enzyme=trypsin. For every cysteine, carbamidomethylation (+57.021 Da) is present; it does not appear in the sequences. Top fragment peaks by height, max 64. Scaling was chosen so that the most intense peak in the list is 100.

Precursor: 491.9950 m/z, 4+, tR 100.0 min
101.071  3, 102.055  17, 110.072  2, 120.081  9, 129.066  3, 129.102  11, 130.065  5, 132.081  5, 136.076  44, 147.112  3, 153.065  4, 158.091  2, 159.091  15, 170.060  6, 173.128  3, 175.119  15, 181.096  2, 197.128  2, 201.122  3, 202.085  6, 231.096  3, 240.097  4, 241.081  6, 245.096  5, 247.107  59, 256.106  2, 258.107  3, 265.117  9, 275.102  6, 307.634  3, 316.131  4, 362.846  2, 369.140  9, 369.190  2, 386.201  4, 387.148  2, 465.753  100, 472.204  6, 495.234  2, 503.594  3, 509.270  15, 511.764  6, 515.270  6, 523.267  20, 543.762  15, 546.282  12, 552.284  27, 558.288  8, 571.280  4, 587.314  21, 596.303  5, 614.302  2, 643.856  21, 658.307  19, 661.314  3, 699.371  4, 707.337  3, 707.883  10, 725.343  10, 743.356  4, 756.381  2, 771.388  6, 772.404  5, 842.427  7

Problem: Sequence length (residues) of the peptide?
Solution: Residue count: 15.

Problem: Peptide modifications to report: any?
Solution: No, nothing to report.

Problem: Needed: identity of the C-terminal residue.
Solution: Arginine (R)

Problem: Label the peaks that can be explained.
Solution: immonium Q 101.071 | a1 102.055 | immonium Y 136.076 | y1-NH3 158.091 | y1 175.119 | int EQ-H2O 240.097 | int EQ 258.107 | a2 265.117 | b2-H2O 275.102 | int EEQ-H2O 369.140 | int EEQ 387.148 | y7^2+ 465.753 | y12^3+ 515.270 | y8^2+ 523.267 | y4 546.282 | y13^3+ 558.288 | y9^2+ 587.314 | y10^2+ 643.856 | y5 661.314 | y11-NH3^2+ 699.371 | y11^2+ 707.883 | y12^2+ 772.404

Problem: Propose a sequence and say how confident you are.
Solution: EYEEQIKDLRDELER - 99%
Another precursor seems to contribute: WSLPM[Oxidation]ALSVCHR/3 at m/z 491.58, with y3 472.204 | y4 571.280 | y5 658.307 | y6 771.388 | y7 842.427